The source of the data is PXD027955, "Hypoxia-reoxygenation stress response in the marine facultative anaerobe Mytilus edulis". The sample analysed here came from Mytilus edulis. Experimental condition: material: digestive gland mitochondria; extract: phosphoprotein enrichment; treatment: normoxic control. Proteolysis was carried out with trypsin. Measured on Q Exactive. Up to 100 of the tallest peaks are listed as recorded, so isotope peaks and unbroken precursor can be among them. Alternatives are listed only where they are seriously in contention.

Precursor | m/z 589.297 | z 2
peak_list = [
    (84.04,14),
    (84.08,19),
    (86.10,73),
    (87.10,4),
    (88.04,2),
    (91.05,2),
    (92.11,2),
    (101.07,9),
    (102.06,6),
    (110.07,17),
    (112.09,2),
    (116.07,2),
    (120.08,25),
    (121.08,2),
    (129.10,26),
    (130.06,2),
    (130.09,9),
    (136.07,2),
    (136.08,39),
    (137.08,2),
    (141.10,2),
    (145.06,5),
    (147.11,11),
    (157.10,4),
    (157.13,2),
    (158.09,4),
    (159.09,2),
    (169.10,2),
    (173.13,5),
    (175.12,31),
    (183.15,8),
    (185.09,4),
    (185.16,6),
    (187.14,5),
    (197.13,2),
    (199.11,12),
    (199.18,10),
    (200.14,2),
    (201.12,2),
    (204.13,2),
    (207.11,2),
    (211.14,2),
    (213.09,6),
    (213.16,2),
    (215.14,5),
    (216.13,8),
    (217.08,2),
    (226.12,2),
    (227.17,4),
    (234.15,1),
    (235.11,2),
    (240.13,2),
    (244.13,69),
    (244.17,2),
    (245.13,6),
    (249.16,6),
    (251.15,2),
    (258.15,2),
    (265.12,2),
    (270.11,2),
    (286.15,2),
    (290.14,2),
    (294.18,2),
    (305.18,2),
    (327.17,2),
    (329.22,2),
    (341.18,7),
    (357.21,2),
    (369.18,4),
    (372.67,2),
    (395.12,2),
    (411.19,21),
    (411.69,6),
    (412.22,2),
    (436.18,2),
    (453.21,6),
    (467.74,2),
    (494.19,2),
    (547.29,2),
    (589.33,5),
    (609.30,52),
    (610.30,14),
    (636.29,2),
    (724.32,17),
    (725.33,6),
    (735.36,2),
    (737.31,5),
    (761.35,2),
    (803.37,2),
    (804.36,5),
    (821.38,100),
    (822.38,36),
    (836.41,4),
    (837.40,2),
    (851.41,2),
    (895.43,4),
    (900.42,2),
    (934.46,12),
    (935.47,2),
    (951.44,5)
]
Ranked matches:
1. SGVLPDGVYDR - 99%
Modifications: none; Elemental formula: C51H80N14O18; Theoretical neutral mass: 1176.5775 Da; Explained intensity: 70%; Cleavages seen: 8 of 10; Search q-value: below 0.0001; Protein: Apextrin C-terminal domain-containing protein (MEDL_28642, A0A8S3S184); Protein positions: 126-136; Taxon: Mytilus edulis; Precursor neutral mass: 1176.579 Da
Annotation: 175.12 y1 | 290.14 y2 | 453.21 y3 | 609.30 y5 | 724.32 y6 | 821.38 y7 | 411.19 y7^2 | 934.46 y8 | 467.74 y8^2 | 145.06 b2 | 244.13 b3 | 357.21 b4 | 158.09 y1-NH3 | 436.18 y3-NH3 | 803.37 y7-H2O | 804.36 y7-NH3 | 226.12 b3-H2O | 216.13 a3 | 329.22 a4 | 129.10 int GV-CO | 157.10 int GV | 183.15 int LP-CO | 185.09 int PD-CO | 185.16 int VL-CO | 211.14 int LP | 213.09 int PD | 213.16 int VL | 270.11 int PDG | 369.18 int PDGV | 86.10 Imm-L/I | 88.04 Imm-D | 112.09 Imm-R-NH3 | 136.08 Imm-Y | 87.10 Imm-L/I M+1 | 137.08 Imm-Y M+1 | 245.13 b3 M+1 | 411.69 y7^2 M+1 | 610.30 y5 M+1 | 725.33 y6 M+1 | 822.38 y7 M+1